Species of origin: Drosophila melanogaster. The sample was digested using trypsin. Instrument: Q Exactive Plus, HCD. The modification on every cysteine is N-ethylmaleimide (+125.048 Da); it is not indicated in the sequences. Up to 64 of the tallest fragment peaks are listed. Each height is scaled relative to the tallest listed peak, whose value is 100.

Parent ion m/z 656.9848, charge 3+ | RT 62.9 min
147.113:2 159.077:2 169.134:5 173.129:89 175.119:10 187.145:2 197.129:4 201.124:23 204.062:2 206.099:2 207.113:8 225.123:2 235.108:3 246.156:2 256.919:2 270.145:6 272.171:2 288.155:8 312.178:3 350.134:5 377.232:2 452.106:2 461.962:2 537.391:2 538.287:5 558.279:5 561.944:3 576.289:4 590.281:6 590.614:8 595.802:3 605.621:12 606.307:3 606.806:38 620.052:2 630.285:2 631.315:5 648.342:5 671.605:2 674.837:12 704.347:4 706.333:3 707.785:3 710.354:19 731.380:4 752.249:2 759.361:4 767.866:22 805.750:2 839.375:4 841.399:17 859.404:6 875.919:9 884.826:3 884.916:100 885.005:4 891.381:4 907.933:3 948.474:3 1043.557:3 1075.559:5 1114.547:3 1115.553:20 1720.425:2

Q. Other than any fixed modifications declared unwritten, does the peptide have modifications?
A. Negative.

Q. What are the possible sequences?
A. SISFDASADKDKQTYHR, 0.99

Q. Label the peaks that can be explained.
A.
- y(1)+ +R, 175.119
- y(2)+ +H, 312.178
- y(4)+ +TY, 576.289
- y(5)+ +Q, 704.347
- y(8)+ +KDK, 1075.559
- y(8)++, 538.287
- y(9)++ +D, 595.802
- y(10)++ +A, 631.315
- y(11)++ +S, 674.837
- y(12)++ +A, 710.354
- y(13)++ +D, 767.866
- y(14)++ +F, 841.399
- y(15)++ +S, 884.916
- y(15)+++, 590.281
- b(2)+ +SI, 201.124
- b(3)+ +S, 288.155
- y(4)-H2O+, 558.279
- y(13)-NH3++, 759.361
- y(15)-H2O++, 875.919
- b(3)-H2O+, 270.145
- a(2)+, 173.129
- int. AS, 159.077
- int. SF-CO, 207.113
- int. SF, 235.108
- int. SFD, 350.134
- y(15)+++ 13C, 590.614